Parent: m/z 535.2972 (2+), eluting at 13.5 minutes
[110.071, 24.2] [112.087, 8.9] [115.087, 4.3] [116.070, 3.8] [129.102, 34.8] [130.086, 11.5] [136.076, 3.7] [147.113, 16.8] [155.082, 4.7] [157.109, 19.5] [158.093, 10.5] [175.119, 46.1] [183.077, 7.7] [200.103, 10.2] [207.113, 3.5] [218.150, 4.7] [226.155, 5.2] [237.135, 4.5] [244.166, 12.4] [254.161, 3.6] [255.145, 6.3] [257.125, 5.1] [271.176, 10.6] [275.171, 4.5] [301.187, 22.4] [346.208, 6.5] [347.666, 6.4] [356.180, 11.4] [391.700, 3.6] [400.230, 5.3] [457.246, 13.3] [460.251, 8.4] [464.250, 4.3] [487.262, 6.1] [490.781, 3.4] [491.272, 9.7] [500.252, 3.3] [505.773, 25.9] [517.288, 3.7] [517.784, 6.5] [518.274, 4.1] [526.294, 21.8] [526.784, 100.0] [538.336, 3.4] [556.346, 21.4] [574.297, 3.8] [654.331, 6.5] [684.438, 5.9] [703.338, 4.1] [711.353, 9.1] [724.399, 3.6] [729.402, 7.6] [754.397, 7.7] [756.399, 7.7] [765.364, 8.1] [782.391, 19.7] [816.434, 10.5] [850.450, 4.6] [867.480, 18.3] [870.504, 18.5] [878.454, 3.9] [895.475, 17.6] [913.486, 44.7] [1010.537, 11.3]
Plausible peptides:
1. RPSGQQGALR (prob. 99%)
Calculated monoisotopic mass: 1068.5788 Da; Mass error: +0.9 ppm; Bond coverage: 7 of 9; Protein match: PILR alpha-associated neural protein (PIANP, Q8IYJ0); Measured neutral mass: 1068.580 Da
Ions assigned:
112.087,imm R-NH3
157.109,y1-H2O
158.093,y1-NH3
175.119,y1
237.135,b2-NH3
254.161,b2
257.125,internal-QQ
271.176,y2-NH3
347.666,b7-NH3++
356.180,b7++
391.700,b8++
457.246,y9++
526.294,precursor-H2O++
526.784,precursor-NH3++
654.331,b6
711.353,b7
729.402,y7
754.397,a8
765.364,b8-NH3
782.391,b8
816.434,y8
867.480,a9
878.454,b9-NH3
895.475,b9
913.486,y9

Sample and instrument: The material is from Homo sapiens. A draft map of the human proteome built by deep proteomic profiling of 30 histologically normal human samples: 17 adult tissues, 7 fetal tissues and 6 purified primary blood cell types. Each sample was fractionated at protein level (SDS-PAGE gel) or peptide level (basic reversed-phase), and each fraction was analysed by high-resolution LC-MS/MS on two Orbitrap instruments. Experimental condition: clinical group: histologically normal; time: adult; material: frontal cortex; extract: basic reversed-phase peptide fractionation; method: basic reversed-phase fractionation, LTQ Orbitrap Elite; fraction: 04. Cleaved with trypsin. These are HCD spectra.